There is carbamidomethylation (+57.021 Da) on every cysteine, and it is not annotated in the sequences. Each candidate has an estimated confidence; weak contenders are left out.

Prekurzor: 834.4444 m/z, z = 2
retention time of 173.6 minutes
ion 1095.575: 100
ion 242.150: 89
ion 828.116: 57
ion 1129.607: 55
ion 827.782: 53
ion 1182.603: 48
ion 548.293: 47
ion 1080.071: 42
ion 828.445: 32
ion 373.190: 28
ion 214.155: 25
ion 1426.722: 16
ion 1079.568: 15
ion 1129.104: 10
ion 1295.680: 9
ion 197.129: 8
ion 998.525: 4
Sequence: LQMLSPPQLDELQR (confidence 0.90)
Chemical formula: C72H122N20O23S
Precursor error: +1.8 ppm
Explained intensity: 57%
Bonds covered: 5 of 13
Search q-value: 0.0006
Protein match: LPS-assembly lipoprotein LptE (lptE, Q88DN0)
Location: 154-167
Labelled peaks:
214.155  a2
242.150  b2
373.190  b3
548.293  y9++
998.525  y8
1095.575  y9
1182.603  y10
1295.680  y11
1426.722  y12

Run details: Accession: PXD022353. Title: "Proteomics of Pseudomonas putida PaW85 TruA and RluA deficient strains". The biological source of the sample is Pseudomonas putida KT2440. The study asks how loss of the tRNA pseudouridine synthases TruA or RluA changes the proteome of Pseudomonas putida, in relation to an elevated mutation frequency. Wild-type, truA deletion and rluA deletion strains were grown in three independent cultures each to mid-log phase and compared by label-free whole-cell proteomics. Conditions of this sample: strain: PaW85 (KT2440 isogenic); material: whole cells; genotype: truA deletion; medium: M9 glucose + casamino acids; time: mid-log phase. For digestion, trypsin was used. The spectra were recorded on LTQ Orbitrap XL.